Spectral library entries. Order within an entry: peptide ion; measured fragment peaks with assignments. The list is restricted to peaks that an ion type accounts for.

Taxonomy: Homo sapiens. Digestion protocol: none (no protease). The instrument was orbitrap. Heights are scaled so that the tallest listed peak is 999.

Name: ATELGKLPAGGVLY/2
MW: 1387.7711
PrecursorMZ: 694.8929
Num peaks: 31
102.055 102 Imm-E
136.076 358 Imm-Y
145.098 113 a2
155.082 180 b2-H2O
173.093 132 b2
182.081 316 y1
186.124 62 int GK
213.160 37 int VL
214.119 37 int GGV
283.139 73 int PAGG
284.124 360 b3-H2O
295.165 613 y2
299.206 37 int LGK
302.134 191 b3
382.208 189 int PAGGV
415.218 72 b4
489.272 45 b11-H2O 2+
495.289 218 int PAGGVL
498.280 106 b11 2+
600.335 94 b6
676.367 285 y7
685.428 34 a7
713.420 517 b7
881.507 34 b9
974.568 273 y10
977.547 36 b11-H2O
995.550 999 b11
1066.628 151 a12
1076.615 134 b12-H2O
1087.642 63 y11
1094.620 941 b12
Reliability: 0.99

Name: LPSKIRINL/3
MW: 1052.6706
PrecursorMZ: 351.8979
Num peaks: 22
84.081 51 Imm-K-NH3
86.097 999 Imm-L/I
132.101 39 y1
157.097 71 int PS-CO
183.149 24 a2
185.092 74 int PS
216.133 38 int SK
313.186 13 int PSK
348.225 13 b6 2+
370.246 12 y6-NH3 2+
378.758 10 y6 2+
422.274 61 y7 2+
462.285 16 y8-NH3 2+
497.317 12 y4-H2O
515.332 71 y4
628.414 210 y5
756.505 192 y6
825.535 12 y7-H2O
826.508 13 y7-NH3
843.540 474 y7
922.575 81 b8
940.587 337 y8
Reliability: 0.98

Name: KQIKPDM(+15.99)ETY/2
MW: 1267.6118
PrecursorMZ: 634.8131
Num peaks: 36
101.070 245 Imm-Q
101.107 315 a1
136.075 400 Imm-Y
182.081 936 y1
213.087 297 int PD
239.150 510 b2-H2O
240.134 830 b2-NH3
242.150 256 int QI
257.161 171 b2
277.085 175 int M(+15.99)E
283.128 999 y2
352.233 387 b3-H2O
353.219 159 b3-NH3
360.122 529 int PDM(+15.99)
370.245 987 b3
378.130 152 int M(+15.99)ET
489.164 385 int PDM(+15.99)E
493.753 116 b8 2+
498.342 648 b4
544.274 308 b9 2+
590.210 369 int PDM(+15.99)ET
602.812 340 prec-CH4SO 2+
626.299 146 prec-NH3 2+
707.287 337 y6-CH4SO
710.417 515 b6
753.269 150 y6-H2O
771.285 920 y6
793.457 115 b7-CH4SO
835.383 297 y7-CH4SO
899.382 407 y7
922.498 375 b8-CH4SO
948.473 150 y8-CH4SO
986.499 220 b8
1012.455 184 y8
1023.541 351 b9-CH4SO
1123.504 170 y9-NH3
Reliability: 0.99